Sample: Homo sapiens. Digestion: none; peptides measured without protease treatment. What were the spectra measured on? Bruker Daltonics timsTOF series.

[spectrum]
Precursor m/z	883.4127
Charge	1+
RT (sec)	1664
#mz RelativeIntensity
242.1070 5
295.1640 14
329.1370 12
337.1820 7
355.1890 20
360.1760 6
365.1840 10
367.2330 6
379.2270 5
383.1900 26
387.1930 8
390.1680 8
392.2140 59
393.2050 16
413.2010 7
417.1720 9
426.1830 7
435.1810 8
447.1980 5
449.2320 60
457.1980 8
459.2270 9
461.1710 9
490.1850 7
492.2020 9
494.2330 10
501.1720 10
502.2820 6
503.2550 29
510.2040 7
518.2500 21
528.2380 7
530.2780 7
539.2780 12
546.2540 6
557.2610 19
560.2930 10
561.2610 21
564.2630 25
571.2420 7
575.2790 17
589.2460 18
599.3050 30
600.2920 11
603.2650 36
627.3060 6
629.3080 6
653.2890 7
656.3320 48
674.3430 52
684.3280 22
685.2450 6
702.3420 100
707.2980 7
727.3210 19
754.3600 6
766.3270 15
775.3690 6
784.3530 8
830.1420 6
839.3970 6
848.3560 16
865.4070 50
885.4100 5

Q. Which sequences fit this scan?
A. {"VGYDGPIY": 0.99}

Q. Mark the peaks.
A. 295.16 [y2], 383.19 [internal DGPI], 392.21 [y3], 417.17 [b4-H2O], 435.18 [b4], 449.23 [y4], 492.20 [b5], 546.25 [y5-H2O], 561.26 [a6], 564.26 [y5], 571.24 [b6-H2O], 589.25 [b6], 674.34 [a7], 684.33 [b7-H2O], 702.34 [b7], 727.32 [y6], 766.33 [y7-H2O], 784.35 [y7], 865.41 [precursor-H2O]

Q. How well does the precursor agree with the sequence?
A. The expected m/z is 883.4196, making the error -7.8 ppm.

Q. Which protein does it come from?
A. Integrator complex subunit 11 (INTS11, Q5TA45), residues 84 to 91.

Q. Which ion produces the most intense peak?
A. m/z: 702.3420 | Ion: b7 | Description: the first 7 residues (VGYDGPI), charge 1+

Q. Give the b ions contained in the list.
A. b4, b5, b6 and b7.